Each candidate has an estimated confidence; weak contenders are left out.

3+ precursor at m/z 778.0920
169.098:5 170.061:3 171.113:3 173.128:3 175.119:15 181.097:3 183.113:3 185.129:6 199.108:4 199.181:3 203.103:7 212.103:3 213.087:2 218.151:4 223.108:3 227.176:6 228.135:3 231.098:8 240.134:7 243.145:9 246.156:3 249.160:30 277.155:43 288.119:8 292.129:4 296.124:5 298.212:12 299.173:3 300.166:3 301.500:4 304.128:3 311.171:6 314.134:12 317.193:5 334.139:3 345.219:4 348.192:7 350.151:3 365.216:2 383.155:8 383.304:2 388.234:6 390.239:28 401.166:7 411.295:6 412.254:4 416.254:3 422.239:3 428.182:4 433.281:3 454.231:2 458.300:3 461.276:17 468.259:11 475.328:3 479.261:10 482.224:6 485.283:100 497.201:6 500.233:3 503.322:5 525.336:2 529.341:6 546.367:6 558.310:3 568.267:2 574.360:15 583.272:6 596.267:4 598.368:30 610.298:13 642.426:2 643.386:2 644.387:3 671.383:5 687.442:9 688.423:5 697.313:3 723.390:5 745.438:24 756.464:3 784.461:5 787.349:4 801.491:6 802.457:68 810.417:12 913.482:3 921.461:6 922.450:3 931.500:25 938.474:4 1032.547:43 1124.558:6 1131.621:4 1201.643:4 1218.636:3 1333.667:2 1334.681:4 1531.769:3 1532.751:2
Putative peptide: LYLLALNPTDSVTEGFLPAAAR
Estimated probability: 0.99
Modified residues: none; Calculated mass: 2331.2474 Da; Precursor mass error: +2.9 ppm; Share of listed intensity explained: 77%; Bond coverage: 18 of 21
Annotation: 169.098 is internal PA, 171.113 is internal PT-CO, 175.119 is y1, 181.097 is internal PT-H2O, 185.129 is internal LA, 199.108 is internal PT, 199.181 is internal LL-CO, 203.103 is internal TE-CO, 212.103 is internal NP, 213.087 is internal TE-H2O, 227.176 is internal LL, 228.135 is internal LN, 231.098 is internal TE, 240.134 is internal PAA, 243.145 is y5++, 246.156 is y2, 249.160 is a2, 277.155 is b2, 288.119 is internal TEG, 296.124 is internal PTD-H2O, 298.212 is internal LLA, 299.173 is internal ALN, 300.166 is y3-NH3, 311.171 is internal PAAA, 314.134 is internal PTD, 317.193 is y3, 334.139 is internal EGF, 388.234 is y4, 390.239 is b3, 401.166 is internal PTDS, 411.295 is internal LLAL, 412.254 is internal LALN, 461.276 is internal YLLA, 468.259 is y5-NH3, 475.328 is a4, 485.283 is y5, 500.233 is internal PTDSV, 503.322 is b4, 546.367 is a5, 574.360 is b5, 598.368 is y6, 687.442 is b6, 745.438 is y7, 784.461 is b7-NH3, 801.491 is b7, 802.457 is y8, 913.482 is y9-H2O, 931.500 is y9, 1032.547 is y10, 1131.621 is y11, 1201.643 is b11, 1333.667 is y13, 1334.681 is y13 13C, 1531.769 is y15
Likely also present: GTYQSSAVSYYWQSIMGGFAK, 3+, precursor 777.70. Ions: 218.151 is y2, 365.216 is y3, 422.239 is y4, 479.261 is y5, 610.298 is y6, 723.390 is y7, 810.417 is y8, 938.474 is y9, 1124.558 is y10

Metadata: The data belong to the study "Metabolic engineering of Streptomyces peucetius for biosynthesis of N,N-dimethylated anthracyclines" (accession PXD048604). The sample material stems from Streptomyces peucetius subsp. caesius. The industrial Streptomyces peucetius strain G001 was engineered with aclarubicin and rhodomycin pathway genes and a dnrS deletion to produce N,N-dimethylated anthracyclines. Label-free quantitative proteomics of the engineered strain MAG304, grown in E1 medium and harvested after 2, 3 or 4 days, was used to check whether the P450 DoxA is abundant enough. Proteins were proteolysed with trypsin. Instrument: Q Exactive HF (fragmentation by HCD).